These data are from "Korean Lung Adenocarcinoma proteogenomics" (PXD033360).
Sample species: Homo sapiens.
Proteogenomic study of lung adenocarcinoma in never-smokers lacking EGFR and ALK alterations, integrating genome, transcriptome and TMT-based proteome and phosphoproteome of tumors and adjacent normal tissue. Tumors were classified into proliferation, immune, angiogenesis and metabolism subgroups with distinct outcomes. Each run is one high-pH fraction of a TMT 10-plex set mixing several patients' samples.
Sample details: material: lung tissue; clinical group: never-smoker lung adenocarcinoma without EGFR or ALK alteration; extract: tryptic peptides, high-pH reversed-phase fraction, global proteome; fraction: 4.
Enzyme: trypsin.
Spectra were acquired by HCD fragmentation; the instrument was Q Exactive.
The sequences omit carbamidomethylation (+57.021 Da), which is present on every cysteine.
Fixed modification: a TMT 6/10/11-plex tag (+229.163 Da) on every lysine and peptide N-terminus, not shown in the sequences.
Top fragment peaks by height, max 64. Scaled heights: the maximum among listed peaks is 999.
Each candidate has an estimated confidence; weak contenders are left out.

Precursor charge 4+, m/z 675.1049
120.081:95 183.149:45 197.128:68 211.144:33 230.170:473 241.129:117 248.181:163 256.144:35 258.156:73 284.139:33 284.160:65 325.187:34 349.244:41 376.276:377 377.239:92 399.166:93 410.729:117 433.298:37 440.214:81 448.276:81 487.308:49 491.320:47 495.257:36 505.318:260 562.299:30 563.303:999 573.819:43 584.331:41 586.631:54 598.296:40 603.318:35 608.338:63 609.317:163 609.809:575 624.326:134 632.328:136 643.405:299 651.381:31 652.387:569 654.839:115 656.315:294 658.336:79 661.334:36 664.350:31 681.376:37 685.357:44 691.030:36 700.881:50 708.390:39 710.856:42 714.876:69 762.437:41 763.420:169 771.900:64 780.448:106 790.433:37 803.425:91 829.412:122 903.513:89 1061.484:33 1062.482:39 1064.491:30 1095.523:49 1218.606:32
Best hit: FADTRPWDPLNDM[+15.9949]IQFEK
Estimated confidence: probable, 90%
Chemical formula: C117[13C]8H187N27[15N]2O35S
Precursor error: +8.5 ppm
Explained intensity: 66%
Bonds covered: 14 of 17
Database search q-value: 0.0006
Protein: Oxysterol-binding protein-related protein 8 (OSBPL8, Q9BZF1)
Organism: Homo sapiens
Residues the ladder does not order: P6-D8, M13-I14
Annotation:
- 376.28: y(1)
- 505.32: y(2)
- 652.39: y(3)
- 780.45: y(4)
- 377.24: b(1)
- 448.28: b(2)
- 563.30: b(3)
- 664.35: b(4)
- 410.73: b(5)^2
- 1218.61: b(8)
- 609.81: b(8)^2
- 658.34: b(9)^2
- 714.88: b(10)^2
- 771.90: b(11)^2
- 829.41: b(12)^2
- 487.31: y(2)-H2O
- 762.44: y(4)-H2O
- 763.42: y(4)-NH3
- 803.43: b(5)-NH3
- 349.24: a(1)
- 183.15: PL-CO internal
- 211.14: PL internal
- 256.14: PW-CO internal
- 258.16: TR internal
- 284.14: PW internal
- 325.19: PLN internal
- 399.17: PWD internal
- 440.21: DPLN internal
- 120.08: Imm-F
- 230.17: whole tag